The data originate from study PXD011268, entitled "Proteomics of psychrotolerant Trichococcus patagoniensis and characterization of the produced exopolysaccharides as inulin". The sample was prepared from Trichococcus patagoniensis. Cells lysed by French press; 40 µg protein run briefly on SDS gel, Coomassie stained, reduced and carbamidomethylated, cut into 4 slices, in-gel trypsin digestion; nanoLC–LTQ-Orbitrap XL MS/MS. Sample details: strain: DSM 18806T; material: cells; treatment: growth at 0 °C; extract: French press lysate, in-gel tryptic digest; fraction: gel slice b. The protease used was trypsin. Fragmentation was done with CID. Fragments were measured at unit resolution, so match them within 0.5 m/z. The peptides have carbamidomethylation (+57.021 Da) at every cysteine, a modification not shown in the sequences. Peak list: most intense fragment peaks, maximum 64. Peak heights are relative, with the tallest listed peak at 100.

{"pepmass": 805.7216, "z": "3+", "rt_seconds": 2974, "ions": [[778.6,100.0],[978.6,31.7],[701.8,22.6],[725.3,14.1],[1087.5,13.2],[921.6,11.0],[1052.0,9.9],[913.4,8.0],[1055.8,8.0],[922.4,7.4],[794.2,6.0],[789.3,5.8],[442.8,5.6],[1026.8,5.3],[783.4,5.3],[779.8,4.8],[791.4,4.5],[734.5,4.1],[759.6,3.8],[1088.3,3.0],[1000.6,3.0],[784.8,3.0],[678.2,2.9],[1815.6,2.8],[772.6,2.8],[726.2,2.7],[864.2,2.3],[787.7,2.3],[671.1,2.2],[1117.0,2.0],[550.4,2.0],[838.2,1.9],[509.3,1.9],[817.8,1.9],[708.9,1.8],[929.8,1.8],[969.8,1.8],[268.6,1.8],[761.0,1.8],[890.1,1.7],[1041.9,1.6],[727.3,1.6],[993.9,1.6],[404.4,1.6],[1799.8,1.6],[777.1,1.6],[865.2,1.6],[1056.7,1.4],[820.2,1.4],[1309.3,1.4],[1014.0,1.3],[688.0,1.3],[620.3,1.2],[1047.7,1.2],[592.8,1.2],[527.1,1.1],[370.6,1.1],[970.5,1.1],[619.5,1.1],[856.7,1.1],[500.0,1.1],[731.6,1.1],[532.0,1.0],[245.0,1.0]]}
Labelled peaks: 678.2 -> y11 2+; 734.5 -> y12 2+; 791.4 -> y13 2+; 864.2 -> y14 2+; 921.6 -> y15 2+; 978.6 -> y16 2+; 1052.0 -> y17 2+; 701.8 -> y17 3+; 1087.5 -> y18 2+; 1055.8 -> b18 2+; 725.3 -> y12-H2O 2+ or y18 3+
Call: QLAM(ox)LDM(ox)ILDFETEAREAMR [99%]
Chemical formula: C101H167N27O35S3
Calculated monoisotopic mass: 2414.1280 Da
Mass error: +6.2 ppm
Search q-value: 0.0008
From protein: V-type ATP synthase alpha chain (atpA, A0A2T5IRF4)
Measured neutral mass: 2414.143 Da
Order not shown by the fragments: Q1-L2, D10-A18, M19-R20